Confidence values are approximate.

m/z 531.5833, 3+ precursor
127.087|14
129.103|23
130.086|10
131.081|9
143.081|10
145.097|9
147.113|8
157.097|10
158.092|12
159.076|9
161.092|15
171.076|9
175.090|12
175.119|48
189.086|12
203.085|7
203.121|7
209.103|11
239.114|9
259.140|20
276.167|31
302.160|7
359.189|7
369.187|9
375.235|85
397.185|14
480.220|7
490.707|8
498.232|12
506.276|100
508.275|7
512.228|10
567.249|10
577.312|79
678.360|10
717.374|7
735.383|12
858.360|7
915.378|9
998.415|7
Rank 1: TSAHTSTGDGTAMVTR 0.99
Formula: C62H105N21O26S | Error: +1.3 ppm | Bond coverage: 10 of 15 | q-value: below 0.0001 | Observed mass: 1591.728 Da | Termini: one end was not made by the enzyme | Residues the ladder does not order: T1-S2, A3-H4, S6-D9
Identified fragments: 175.119 -> y1 | 276.167 -> y2 | 375.235 -> y3 | 506.276 -> y4 | 577.312 -> y5 | 678.360 -> y6 | 735.383 -> y7 | 189.086 -> b2 | 397.185 -> b4 | 498.232 -> b5 | 858.360 -> b9 | 915.378 -> b10 | 158.092 -> y1-NH3 | 259.140 -> y2-NH3 | 717.374 -> y7-H2O | 359.189 -> y7-H2O²⁺ | 171.076 -> b2-H2O | 480.220 -> b5-H2O | 567.249 -> b6-H2O | 998.415 -> b11-H2O | 161.092 -> a2 | 369.187 -> a4 | 131.081 -> int. SA-CO | 159.076 -> int. SA | 175.090 -> int. AM-CO | 203.085 -> int. AM | 209.103 -> int. AH | 239.114 -> int. HT

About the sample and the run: The sample derives from Mus musculus. The sample: material: kidney mitochondrial membranes; genotype: wild type; health: healthy; time: age 4-5 weeks. Proteins were subjected to digestion with trypsin. The fragmentation method was HCD, and the measurements were made on Q Exactive HF.